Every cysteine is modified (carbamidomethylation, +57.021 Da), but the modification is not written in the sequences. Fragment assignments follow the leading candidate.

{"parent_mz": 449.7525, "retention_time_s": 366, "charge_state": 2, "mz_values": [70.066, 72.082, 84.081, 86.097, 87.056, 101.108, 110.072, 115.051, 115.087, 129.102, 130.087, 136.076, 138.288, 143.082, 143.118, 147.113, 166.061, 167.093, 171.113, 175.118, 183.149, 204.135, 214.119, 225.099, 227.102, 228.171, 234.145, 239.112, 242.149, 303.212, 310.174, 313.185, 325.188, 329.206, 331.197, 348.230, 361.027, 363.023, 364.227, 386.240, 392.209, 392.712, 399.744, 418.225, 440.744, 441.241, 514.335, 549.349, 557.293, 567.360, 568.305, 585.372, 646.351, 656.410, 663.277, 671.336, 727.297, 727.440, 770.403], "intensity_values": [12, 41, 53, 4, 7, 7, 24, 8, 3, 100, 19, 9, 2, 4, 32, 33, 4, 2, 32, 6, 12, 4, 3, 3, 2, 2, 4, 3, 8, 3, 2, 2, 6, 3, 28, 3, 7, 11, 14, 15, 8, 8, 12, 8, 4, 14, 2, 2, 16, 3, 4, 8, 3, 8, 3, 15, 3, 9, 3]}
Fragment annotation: Imm-P 70.066, Imm-V 72.082, Imm-K-17 84.081, Imm-N 87.056, a(1) 101.108, y(1)-18 129.102, y(1)-17 130.087, y(1) 147.113, b(2) 228.171, y(2) 234.145, y(3)-18 313.185, b(3)-17 325.188, y(3) 331.197, prec-18(2+) 440.744, prec-17(2+) 441.241, y(5) 557.293, b(5) 568.305, y(6) 671.336, y(7) 770.403
Assignment: KVNPEPSK [99%]
Monoisotopic mass: 897.4920 Da | Precursor mass error: -1.7 ppm | Share of listed intensity explained: 55% | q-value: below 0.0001 | From protein: Nuclear migration protein nudC (100114153, A0A7M7IMM4) | Location: 274-281 | Protein's organism: Nasonia vitripennis | Neutral mass: 897.490 Da | Stretches of unproven order: P4-E5

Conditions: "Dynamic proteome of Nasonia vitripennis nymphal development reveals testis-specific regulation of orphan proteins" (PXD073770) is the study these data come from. The sample comes from Nasonia vitripennis. The peptides result from digestion with trypsin. MS instrument: Q Exactive HF.